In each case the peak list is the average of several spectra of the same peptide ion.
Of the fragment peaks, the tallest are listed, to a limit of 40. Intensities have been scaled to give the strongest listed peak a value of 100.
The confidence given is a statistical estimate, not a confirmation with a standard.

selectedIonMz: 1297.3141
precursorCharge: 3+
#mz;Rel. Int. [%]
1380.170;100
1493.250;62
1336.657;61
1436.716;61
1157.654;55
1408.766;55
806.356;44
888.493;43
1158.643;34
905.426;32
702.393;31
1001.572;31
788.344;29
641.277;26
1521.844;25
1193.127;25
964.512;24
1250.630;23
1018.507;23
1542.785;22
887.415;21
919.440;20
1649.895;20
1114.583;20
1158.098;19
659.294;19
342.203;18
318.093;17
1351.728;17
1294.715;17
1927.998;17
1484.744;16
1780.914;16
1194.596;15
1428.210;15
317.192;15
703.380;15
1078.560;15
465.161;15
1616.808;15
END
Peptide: ELVSDDFVLLSGDDASALDFMQLGGHGVISVTANVAAR, 0.99
Modifications: none
Chemical formula: C169H269N45O58S
Matched intensity: 91%
Bonds covered: 22 of 37
Taxon: Escherichia coli
Order taken from the database: E1-V3, S4-D6, G12-D13, A15-A17, L18-D19, G27-V28, S30-V31, T32-V35, A36-R38
Peak identities: 317.19 -> y3, 318.09 -> int SDD, 342.20 -> b3, 465.16 -> int SDDF, 641.28 -> b6-H2O, 659.29 -> b6, 702.39 -> y7, 788.34 -> b7-H2O, 806.36 -> b7, 887.42 -> b8-H2O, 888.49 -> y9, 905.43 -> b8, 964.51 -> y19^2+, 1001.57 -> y10, 1018.51 -> b9, 1078.56 -> y21^2+, 1157.65 -> y12, 1158.64 -> y12 isotope, 1193.13 -> y24^2+, 1250.63 -> y25^2+, 1294.72 -> y13, 1336.66 -> y27^2+, 1351.73 -> y14, 1380.17 -> y28^2+, 1408.77 -> y15, 1428.21 -> y29-NH3^2+, 1436.72 -> y29^2+, 1484.74 -> y30-NH3^2+, 1493.25 -> y30^2+, 1521.84 -> y16, 1542.79 -> y31^2+, 1649.90 -> y17, 1780.91 -> y18, 1928.00 -> y19

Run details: Organism of origin: Escherichia coli. Fragmented by HCD.